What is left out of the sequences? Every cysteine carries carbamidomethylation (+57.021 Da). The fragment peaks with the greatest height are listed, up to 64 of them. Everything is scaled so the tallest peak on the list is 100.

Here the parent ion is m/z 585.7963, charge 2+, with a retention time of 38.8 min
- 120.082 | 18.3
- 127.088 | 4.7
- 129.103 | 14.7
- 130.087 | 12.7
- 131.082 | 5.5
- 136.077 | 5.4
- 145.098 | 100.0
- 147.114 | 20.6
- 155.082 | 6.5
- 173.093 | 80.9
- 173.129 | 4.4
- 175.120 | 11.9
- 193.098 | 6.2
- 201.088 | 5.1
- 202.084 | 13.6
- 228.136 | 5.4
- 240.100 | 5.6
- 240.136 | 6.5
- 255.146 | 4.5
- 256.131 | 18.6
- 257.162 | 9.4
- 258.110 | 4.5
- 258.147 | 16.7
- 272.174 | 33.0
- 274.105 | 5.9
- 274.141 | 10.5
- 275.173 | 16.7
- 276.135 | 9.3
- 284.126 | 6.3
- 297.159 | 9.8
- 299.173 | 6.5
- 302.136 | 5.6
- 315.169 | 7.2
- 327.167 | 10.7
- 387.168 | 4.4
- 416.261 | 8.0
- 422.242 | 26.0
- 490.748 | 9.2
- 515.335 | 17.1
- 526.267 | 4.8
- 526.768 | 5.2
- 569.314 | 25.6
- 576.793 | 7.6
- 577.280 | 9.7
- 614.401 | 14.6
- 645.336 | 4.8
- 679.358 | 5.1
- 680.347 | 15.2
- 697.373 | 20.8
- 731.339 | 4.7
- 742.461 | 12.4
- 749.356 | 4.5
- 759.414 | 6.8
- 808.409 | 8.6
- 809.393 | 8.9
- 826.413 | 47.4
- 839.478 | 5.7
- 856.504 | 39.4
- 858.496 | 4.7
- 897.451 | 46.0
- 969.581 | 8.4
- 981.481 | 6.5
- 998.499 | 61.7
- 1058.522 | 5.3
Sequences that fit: {"TATAEQFFQK": "high"}
Modifications: none
Chemical formula: C53H79N13O17
Matched intensity: 72%
Bonds covered: 8 of 9
Source protein: Protein kinase C-binding protein NELL2 (NELL2, Q99435)
Measured neutral mass: 1169.578 Da
Order not fixed by the main ion series: T1-A2
Ions assigned: 120.082 -> immonium F, 129.103 -> y1-H2O, 130.087 -> y1-NH3, 145.098 -> a2, 147.114 -> y1, 155.082 -> b2-H2O, 173.093 -> b2, 201.088 -> internal-AE, 240.100 -> internal-EQ-H2O, 256.131 -> b3-H2O, 257.162 -> y2-H2O, 258.110 -> internal-EQ, 258.147 -> y2-NH3, 274.141 -> b3, 275.173 -> y2, 276.135 -> internal-QF, 284.126 -> internal-TAE-H2O, 302.136 -> internal-TAE, 327.167 -> b4-H2O, 422.242 -> y3, 490.748 -> y8-H2O 2+, 526.267 -> y9-H2O 2+, 526.768 -> y9-H2O 2+ 13C, 569.314 -> y4, 576.793 -> p-H2O 2+, 577.280 -> p-NH3 2+, 680.347 -> y5-NH3, 697.373 -> y5, 731.339 -> b7-H2O, 749.356 -> b7, 808.409 -> y6-H2O, 809.393 -> y6-NH3, 826.413 -> y6, 897.451 -> y7, 981.481 -> y8-NH3, 998.499 -> y8

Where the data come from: Organism of origin: Homo sapiens. Fragment ions were generated by HCD.